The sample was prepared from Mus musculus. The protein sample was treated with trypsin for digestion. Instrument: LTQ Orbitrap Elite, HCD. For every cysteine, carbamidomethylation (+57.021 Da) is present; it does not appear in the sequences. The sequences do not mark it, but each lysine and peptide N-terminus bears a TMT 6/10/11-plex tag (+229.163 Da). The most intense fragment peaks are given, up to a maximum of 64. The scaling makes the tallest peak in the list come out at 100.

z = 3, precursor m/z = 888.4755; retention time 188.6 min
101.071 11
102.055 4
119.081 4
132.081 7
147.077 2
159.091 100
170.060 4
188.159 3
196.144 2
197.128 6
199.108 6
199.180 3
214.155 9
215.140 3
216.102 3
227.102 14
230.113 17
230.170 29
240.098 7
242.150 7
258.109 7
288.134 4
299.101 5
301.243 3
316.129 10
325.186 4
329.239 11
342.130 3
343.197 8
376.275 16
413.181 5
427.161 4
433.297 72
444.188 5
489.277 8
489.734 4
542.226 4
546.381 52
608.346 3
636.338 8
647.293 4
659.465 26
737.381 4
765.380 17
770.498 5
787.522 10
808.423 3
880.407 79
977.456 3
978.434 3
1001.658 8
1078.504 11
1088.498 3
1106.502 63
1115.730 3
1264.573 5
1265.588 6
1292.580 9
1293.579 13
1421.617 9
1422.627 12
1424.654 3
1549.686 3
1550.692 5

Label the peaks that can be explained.
- 159.091: W immonium
- 880.407: b5
- 433.297: y2
- 1106.502: b7
- 546.381: y3
- 230.170: cleaved tag
- 659.465: y4
- 230.113: TQ internal
- 765.380: b4
- 376.275: y1
- 227.102: PE internal
- 1293.579: b8 M+1
- 1422.627: b9 M+1
- 101.071: Q immonium
- 329.239: b1
- 1078.504: a7
- 316.129: EW internal
- 787.522: y5
- 1421.617: b9
- 1292.580: b8
- 214.155: QL-CO internal
- 1001.658: y7
- 636.338: b3
- 343.197: ITQ internal
- 240.098: EQ-H2O internal
- 242.150: QL internal
- 258.109: EQ internal
- 197.128: IT-H2O internal
- 1265.588: a8 M+1
- 199.108: PE-CO internal
- 770.498: y5-NH3
- 444.188: WEQ internal
- 413.181: PEW internal
- 1550.692: b10 M+1
- 1264.573: a8
- 542.226: PEWE internal
- 288.134: EW-CO internal
- 102.055: E immonium
- 737.381: a4
- 325.186: ITQ-H2O internal
- 301.243: a1
- 342.130: EDP internal
- 977.456: b6
- 608.346: a3
- 1549.686: b10
- 215.140: IT internal
- 1088.498: b7-H2O

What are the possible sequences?
VCFEDPEWEQLITQLLGK (99%)

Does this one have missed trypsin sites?
None.

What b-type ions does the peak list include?
b1, b3, b4, b5, b6, b7, b8, b9 and b10.

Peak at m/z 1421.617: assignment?
m/z 1421.617 is due to b9, that is, the first 9 residues (VCFEDPEWE), charge 1+.